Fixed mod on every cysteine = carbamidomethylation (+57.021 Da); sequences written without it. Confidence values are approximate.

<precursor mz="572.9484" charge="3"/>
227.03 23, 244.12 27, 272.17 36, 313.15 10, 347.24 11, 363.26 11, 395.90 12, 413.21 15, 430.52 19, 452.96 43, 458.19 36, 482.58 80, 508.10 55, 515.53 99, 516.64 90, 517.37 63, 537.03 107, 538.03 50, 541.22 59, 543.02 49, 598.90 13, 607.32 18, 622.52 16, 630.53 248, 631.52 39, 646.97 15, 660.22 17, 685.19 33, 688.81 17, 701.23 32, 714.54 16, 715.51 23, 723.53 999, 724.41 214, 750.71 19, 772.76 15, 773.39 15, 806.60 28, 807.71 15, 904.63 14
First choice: DGVWNLQNEQTKER
Match confidence: highly likely, 90%
Modifications: none
Molecular formula: C72H113N23O26
Calculated mass: 1715.8227 Da
Error: +0.4 ppm
Share of listed intensity explained: 56%
Bond coverage: 4 of 13
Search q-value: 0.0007
Observed mass: 1715.823 Da
Fragment annotation:
227.03 23 [unknown], 244.12 27 [a(3)], 272.17 36 [b(3)], 313.15 10 [unknown], 347.24 11 [unknown], 363.26 11 [unknown], 395.90 12 [unknown], 413.21 15 [unknown], 430.52 19 [unknown], 452.96 43 [y(7)(2+)], 458.19 36 [b(4)], 482.58 80 [unknown], 508.10 55 [unknown], 515.53 99 [y(12)(3+) or y(4)-H2O], 516.64 90 [unknown], 517.37 63 [unknown], 537.03 107 [unknown], 538.03 50 [unknown], 541.22 59 [unknown], 543.02 49 [unknown], 598.90 13 [unknown], 607.32 18 [unknown], 622.52 16 [unknown], 630.53 248 [y(10)(2+)], 631.52 39 [unknown], 646.97 15 [unknown], 660.22 17 [unknown], 685.19 33 [b(6)], 688.81 17 [unknown], 701.23 32 [unknown], 714.54 16 [unknown], 715.51 23 [unknown], 723.53 999 [y(11)(2+)], 724.41 214 [unknown], 750.71 19 [unknown], 772.76 15 [unknown], 773.39 15 [unknown], 806.60 28 [unknown], 807.71 15 [unknown], 904.63 14 [unknown]

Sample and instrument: In terms of species, the sample is from Arabidopsis thaliana. Protease used: trypsin. The measurements were made on LTQ Orbitrap Velos. Fragment m/z values are accurate only to about 0.5.